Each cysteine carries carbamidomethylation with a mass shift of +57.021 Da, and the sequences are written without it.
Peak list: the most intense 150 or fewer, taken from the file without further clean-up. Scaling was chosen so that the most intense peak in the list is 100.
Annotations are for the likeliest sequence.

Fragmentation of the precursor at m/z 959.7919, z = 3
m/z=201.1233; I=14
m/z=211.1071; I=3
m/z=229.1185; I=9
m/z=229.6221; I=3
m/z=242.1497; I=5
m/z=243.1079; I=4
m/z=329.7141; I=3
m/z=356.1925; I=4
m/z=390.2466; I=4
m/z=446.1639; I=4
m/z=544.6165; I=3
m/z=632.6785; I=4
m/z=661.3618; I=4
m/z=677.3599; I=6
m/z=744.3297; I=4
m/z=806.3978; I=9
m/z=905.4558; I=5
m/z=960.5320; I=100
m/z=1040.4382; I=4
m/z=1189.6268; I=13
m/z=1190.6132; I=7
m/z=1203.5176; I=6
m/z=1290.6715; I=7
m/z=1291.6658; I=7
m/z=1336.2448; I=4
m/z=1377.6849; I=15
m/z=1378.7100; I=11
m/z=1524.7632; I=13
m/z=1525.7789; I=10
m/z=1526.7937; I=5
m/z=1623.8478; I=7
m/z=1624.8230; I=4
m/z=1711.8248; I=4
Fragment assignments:
390.2466 → y3
677.3599 → y6
806.3978 → y7
905.4558 → y8
1189.6268 → y12
1290.6715 → y13
1377.6849 → y14
1524.7632 → y15
1623.8478 → y16
229.1185 → b2
211.1071 → b2-H2O
201.1233 → a2
242.1497 → int(IQ)
243.1079 → int(QN)
356.1925 → int(IQN)
1291.6658 → y13 13C
1525.7789 → y15 13C
1526.7937 → y15 13C2
First choice: EVIQNYGDDGYVFSTGGGIVESAESRK, 0.90
Elemental formula: C124H189N33O46 | Precursor error: +2.6 ppm | Intensity explained: 46% | Bonds covered: 10 of 26 | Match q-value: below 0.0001 | Protein match: Pentafunctional AROM polypeptide (ARO1, P08566) | Position in protein: 954-980 | Species: Saccharomyces cerevisiae | Precursor neutral mass: 2876.354 Da

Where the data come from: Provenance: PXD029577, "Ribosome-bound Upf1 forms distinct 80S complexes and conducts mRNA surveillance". Sample source (organism): Saccharomyces cerevisiae. RNase I-digested lysates; anti-FLAG immunopurification of ribosomes; sucrose cushion pelleting; short SDS-PAGE, in-gel trypsin digestion; nanoLC C18 reversed-phase, 60 min gradient; data-dependent HCD MS/MS on Orbitrap Fusion Lumos or Q Exactive. Enzymatic digestion was performed using trypsin.